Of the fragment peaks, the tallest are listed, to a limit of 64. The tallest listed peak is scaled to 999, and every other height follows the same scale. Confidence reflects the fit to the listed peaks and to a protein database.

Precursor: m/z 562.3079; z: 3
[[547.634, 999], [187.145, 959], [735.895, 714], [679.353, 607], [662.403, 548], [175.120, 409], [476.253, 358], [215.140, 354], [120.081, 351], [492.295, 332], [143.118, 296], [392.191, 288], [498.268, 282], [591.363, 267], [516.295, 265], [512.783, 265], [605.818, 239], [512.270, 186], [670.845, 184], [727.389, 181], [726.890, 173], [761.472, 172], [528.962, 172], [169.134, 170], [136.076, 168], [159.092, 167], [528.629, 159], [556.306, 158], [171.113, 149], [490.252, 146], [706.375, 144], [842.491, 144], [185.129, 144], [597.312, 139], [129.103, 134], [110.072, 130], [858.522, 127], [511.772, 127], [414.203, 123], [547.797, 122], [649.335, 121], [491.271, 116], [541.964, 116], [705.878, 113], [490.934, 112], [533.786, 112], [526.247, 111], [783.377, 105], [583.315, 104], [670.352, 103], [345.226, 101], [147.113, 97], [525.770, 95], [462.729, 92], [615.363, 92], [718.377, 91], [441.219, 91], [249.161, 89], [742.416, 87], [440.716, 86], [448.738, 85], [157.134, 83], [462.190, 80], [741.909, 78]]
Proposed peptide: TLLFGEKPVAVFGIR, carrying a calcium ion in place of two protons (+37.947 Da) at an undetermined site 0.90
Ions assigned: imm F at 120.081, int(VA-CO) at 143.118, int(VA) at 171.113, y1 at 175.120, a2 at 187.145, b2 at 215.140, y3 at 345.226, b7²⁺ at 414.203, b8²⁺ at 462.729, y13³⁺ at 490.934, y13³⁺+i at 491.271, y4 at 492.295, b9²⁺ at 512.270, y14³⁺ at 528.629, y14³⁺+i at 528.962, precursor-H2O³⁺ at 556.306, y5 at 591.363, b11²⁺ at 597.312, y11²⁺ at 605.818, y6 at 662.403, y12-H2O²⁺ at 670.352, y12²⁺ at 679.353, y13-H2O²⁺ at 726.890, y13-NH3²⁺ at 727.389, y13²⁺ at 735.895, y7 at 761.472, y8 at 858.522

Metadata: For digestion, trypsin was used. Fragmentation used: HCD.